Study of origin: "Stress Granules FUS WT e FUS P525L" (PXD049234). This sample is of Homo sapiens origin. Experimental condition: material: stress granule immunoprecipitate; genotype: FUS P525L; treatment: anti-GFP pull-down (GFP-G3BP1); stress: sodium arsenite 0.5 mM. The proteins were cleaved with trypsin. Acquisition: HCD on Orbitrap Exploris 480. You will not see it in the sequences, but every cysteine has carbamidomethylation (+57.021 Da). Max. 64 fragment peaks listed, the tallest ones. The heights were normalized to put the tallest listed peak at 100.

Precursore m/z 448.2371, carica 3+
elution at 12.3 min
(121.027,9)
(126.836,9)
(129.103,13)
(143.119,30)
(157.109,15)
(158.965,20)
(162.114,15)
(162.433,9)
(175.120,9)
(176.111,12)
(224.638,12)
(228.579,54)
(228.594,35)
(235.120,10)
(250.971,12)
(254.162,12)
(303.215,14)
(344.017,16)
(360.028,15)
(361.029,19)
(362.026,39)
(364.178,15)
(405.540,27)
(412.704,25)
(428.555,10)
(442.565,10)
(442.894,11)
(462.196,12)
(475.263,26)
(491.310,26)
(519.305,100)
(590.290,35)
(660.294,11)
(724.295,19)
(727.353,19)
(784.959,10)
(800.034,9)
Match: RPPPAPHDGDRK, 99%
Mods: none | Elemental formula: C57H91N21O17 | Theoretical neutral mass: 1341.6902 Da | Error: -0.5 ppm | Protein match: Protein PRRC2A (PRRC2A, P48634) | Protein positions: 1709-1720 | Taxon: Homo sapiens | Neutral mass: 1341.689 Da | Residues the ladder does not order: R1-P2, G9-D10, R11-K12
Fragment annotation: 519.305 [b_5]; 590.290 [y_5]; 491.310 [a_5]; 475.263 [y_4]; 412.704 [y_7^2]; 727.353 [y_6]; 364.178 [y_6^2]; 303.215 [y_2]; 129.103 [y_1-18]; 176.111 [b_3^2]; 224.638 [b_4^2]; 254.162 [b_2]; 442.565 [p-17^3]